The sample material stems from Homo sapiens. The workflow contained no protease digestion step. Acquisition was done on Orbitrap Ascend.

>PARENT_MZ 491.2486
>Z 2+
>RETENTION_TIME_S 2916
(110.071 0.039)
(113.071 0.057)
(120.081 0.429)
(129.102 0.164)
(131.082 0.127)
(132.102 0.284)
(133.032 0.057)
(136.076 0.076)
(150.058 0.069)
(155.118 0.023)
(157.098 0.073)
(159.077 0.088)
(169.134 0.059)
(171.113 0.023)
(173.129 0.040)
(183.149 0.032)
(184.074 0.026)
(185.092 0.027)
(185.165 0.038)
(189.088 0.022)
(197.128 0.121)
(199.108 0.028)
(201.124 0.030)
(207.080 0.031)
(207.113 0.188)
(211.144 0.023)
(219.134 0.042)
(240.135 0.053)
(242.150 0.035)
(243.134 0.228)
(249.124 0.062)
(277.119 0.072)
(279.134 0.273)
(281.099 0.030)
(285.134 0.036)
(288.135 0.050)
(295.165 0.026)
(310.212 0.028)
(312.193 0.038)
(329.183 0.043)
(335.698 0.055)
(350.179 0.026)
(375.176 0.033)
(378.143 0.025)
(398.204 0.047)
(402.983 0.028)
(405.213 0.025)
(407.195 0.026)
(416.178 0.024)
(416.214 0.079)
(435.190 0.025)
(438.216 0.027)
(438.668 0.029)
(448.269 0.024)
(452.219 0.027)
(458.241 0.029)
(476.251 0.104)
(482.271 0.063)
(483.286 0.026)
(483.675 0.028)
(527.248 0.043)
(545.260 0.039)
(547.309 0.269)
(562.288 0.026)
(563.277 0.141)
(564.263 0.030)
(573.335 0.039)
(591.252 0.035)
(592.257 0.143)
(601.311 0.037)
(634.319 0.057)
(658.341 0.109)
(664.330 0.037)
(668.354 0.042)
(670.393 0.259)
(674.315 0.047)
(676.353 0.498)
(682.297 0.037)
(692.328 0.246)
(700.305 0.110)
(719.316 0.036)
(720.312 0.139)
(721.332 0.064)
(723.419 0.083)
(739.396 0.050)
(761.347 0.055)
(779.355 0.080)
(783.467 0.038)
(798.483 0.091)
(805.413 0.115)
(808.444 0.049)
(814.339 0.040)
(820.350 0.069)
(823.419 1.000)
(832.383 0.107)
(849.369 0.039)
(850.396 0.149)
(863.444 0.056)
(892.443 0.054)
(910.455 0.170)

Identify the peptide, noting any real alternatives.
ASFEKASEL 99%

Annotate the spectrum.
120.081 = imm F | 131.082 = a(2) | 132.102 = y(1) | 159.077 = b(2) | 243.134 = y(2)-H2O | 249.124 = internal-FE-CO | 277.119 = internal-FE | 288.135 = b(3)-H2O | 329.183 = internal-EKA | 405.213 = internal-FEK | 407.195 = a(4) | 416.214 = internal-EKAS | 435.190 = b(4) | 476.251 = internal-FEKA | 547.309 = y(5) | 634.319 = b(6) | 658.341 = y(6)-H2O | 676.353 = y(6) | 805.413 = y(7)-H2O | 823.419 = y(7) | 832.383 = b(8)-H2O | 850.396 = b(8) | 892.443 = y(8)-H2O | 910.455 = y(8)

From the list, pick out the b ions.
b2, b4, b6 and b8.